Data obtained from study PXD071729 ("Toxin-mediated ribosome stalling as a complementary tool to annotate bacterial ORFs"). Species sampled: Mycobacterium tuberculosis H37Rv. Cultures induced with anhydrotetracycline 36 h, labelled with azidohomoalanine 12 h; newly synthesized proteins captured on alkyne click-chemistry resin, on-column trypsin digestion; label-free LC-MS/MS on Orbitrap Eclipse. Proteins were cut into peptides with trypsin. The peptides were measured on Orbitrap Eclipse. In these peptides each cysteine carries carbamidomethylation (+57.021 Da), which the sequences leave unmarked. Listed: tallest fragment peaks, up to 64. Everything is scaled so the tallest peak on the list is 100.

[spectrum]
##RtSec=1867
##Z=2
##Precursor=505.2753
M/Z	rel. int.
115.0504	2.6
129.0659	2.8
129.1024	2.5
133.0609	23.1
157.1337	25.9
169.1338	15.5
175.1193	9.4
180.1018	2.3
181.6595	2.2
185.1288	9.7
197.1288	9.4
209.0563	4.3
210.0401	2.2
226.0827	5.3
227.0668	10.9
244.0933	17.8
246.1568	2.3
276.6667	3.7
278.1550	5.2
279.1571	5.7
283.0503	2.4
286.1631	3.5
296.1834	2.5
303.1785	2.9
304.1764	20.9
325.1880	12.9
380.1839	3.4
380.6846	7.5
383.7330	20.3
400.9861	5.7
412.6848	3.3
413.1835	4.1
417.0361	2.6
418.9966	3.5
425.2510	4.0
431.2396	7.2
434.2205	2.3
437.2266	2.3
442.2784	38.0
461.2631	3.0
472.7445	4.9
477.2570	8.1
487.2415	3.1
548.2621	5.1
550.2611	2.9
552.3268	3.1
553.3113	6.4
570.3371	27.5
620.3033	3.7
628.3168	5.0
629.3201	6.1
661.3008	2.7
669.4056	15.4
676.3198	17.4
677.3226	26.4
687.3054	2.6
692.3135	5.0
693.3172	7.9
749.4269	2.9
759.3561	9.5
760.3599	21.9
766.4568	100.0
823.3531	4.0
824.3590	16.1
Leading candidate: DQPVQPVAR
Assignment confidence: 99%
Mods: none
Molecular formula: C43H72N14O14
Calculated monoisotopic mass: 1008.5352 Da
Intensity explained: 48%
Bonds covered: 6 of 8
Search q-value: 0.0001
Taxon: Mycobacterium tuberculosis
Peak labels: PV-CO internal 169.1338, y(1) 175.1193, PV internal 197.1288, b(2)-H2O 226.0827, b(2)-NH3 227.0668, b(2) 244.0933, y(2) 246.1568, QPV internal 325.1880, y(7)++ 383.7330, y(4)-NH3 425.2510, y(4) 442.2784, b(5)-H2O 550.2611, y(5)-NH3 553.3113, y(5) 570.3371, y(6) 669.4056, y(7)-NH3 749.4269, y(7) 766.4568